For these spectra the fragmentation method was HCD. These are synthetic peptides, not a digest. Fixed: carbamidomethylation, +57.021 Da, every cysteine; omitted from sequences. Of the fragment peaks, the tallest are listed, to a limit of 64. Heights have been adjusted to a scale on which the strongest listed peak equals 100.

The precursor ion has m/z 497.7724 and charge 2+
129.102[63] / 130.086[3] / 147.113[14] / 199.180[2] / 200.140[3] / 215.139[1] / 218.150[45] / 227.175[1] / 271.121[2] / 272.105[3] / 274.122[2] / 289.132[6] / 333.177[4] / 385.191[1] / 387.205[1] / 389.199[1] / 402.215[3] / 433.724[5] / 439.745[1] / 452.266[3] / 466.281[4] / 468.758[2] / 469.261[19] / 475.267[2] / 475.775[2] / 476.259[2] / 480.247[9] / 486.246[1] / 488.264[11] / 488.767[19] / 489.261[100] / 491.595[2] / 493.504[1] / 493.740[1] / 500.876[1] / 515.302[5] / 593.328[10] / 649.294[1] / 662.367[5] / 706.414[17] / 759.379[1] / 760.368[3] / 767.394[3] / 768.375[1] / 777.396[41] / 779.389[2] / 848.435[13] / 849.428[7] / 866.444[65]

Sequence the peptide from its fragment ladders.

Precursor neutral mass is 993.530 Da (m/z 497.7724, charge state 2+).

y series | from C-terminus | start H2O + H+ (19.018):
y1 147.113: +128.095 = K
y2 218.150: +71.037 = A
y3 333.177: +115.027 = D
y4 480.247: +147.070 = F
y5 593.328: +113.081 = L/I
y6 706.414: +113.086 = L/I
y7 866.444: +160.030 = C(+57.02)
The gap from the last y ion to the whole peptide (MH+) is 128.09, which corresponds to K

b ladder (N-terminus first), start = proton (1.007):
b2 289.132: +288.125 = perhaps C(+57.02) + K (order unknown)
b3 402.215: +113.083 = L/I
b4 515.302: +113.087 = L/I
b5 662.367: +147.065 = F
b6 777.396: +115.029 = D
b7 848.435: +71.039 = A
Last b ion to whole peptide (MH+, less water): 128.09 = K

KCILFDAK is the matched peptide, and its calculated mass is 993.532 Da. The steps do not tell L from I, so the letters chosen there are not shown by the ladders.

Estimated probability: 99%
Marked peaks: y1-H2O = 129.102, y1-NH3 = 130.086, y1 = 147.113, int(IL-CO) = 199.180, y2-H2O = 200.140, y2 = 218.150, int(IL) = 227.175, b2-H2O = 271.121, b2-NH3 = 272.105, int(CI) = 274.122, b2 = 289.132, y3 = 333.177, b3-NH3 = 385.191, int(CIL) = 387.205, b6(2+) = 389.199, b3 = 402.215, y7(2+) = 433.724, y4 = 480.247, precursor-H2O(2+) = 488.767, precursor-NH3(2+) = 489.261, b4 = 515.302, y5 = 593.328, b5 = 662.367, y6 = 706.414, b6-H2O = 759.379, b6-NH3 = 760.368, b6 = 777.396, b7 = 848.435, y7-NH3 = 849.428, y7 = 866.444